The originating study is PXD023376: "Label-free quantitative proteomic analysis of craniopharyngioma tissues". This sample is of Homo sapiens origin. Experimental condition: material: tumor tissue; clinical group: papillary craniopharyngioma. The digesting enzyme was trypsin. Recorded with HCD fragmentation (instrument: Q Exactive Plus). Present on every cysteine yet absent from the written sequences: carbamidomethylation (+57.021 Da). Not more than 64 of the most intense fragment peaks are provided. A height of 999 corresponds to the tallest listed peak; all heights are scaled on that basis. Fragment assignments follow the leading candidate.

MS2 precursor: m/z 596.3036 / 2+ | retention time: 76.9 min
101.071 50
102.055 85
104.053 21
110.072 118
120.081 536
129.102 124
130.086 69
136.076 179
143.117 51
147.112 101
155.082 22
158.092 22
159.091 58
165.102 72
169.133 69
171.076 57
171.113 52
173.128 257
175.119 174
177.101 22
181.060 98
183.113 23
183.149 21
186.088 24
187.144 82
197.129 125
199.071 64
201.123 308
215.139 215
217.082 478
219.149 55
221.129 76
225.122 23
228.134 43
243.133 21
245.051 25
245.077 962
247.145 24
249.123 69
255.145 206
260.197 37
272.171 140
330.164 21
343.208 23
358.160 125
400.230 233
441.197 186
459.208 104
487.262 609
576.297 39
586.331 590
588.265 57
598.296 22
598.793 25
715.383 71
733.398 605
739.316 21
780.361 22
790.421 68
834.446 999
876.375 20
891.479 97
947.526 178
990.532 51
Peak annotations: 175.12 [y1 +R]; 272.17 [y2 +P]; 343.21 [y3 +A]; 400.23 [y4 +G]; 487.26 [y5 +S]; 586.33 [y6 +V]; 733.40 [y7 +F]; 834.45 [y8 +T]; 947.53 [y9 +I]; 245.08 [b2 +DE]; 358.16 [b3 +I]; 459.21 [b4 +T]; 158.09 [y1-NH3]; 255.15 [y2-NH3]; 715.38 [y7-H2O]; 441.20 [b4-H2O]; 588.27 [b5-H2O]; 217.08 [a2]; 330.16 [a3]; 187.14 [int(IT-CO)]; 197.13 [int(IT-H2O)]; 215.14 [int(IT)]; 219.15 [int(FV-CO)]; 221.13 [int(TF-CO)]; 225.12 [int(EI-H2O)]; 243.13 [int(EI)]; 247.15 [int(FV)]; 249.12 [int(TF)]; 102.06 [immonium E]; 120.08 [immonium F]
Proposed peptide: DEITFVSGAPR (prob. 99%)
Formula: C52H82N14O18
Error: -0.4 ppm
Bonds covered: 9 of 10
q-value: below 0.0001
Protein match: Integrin alpha-6 (ITGA6, P23229)
Position in protein: 311-321
Taxon: Homo sapiens
Observed mass: 1190.593 Da
Order not fixed by the main ion series: D1-E2